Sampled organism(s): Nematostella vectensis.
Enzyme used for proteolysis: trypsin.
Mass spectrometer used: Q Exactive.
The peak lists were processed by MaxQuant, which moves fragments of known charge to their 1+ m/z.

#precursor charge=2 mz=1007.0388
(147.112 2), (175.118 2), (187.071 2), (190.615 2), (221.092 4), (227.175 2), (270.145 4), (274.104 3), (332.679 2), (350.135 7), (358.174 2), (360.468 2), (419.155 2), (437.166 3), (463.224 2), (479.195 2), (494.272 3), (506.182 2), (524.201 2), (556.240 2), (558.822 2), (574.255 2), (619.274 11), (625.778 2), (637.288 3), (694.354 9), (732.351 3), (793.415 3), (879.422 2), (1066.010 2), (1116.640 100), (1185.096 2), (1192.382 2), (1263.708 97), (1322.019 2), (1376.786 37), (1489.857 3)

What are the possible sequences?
{"YGESSLIFPLLVAETFAR": 0.99}

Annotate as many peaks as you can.
y10 = 1116.640; y11 = 1263.708; y12 = 1376.786; b6-H2O = 619.274; y6 = 694.354; b3 = 350.135; b2 = 221.092; y13 = 1489.857; b4 = 437.166; y4 = 494.272; b6 = 637.288; y7 = 793.415; int. GES = 274.104; b7-H2O = 732.351; b4-H2O = 419.155; y1 = 175.118; b5 = 524.201; b5-H2O = 506.182; b8-H2O = 879.422; int. LI = 227.175; y10++ = 558.822; int. GE = 187.071

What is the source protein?
deoxyhypusine synthase (NEMVEDRAFT_v1g172583, A7SNR4), residues 340 to 357.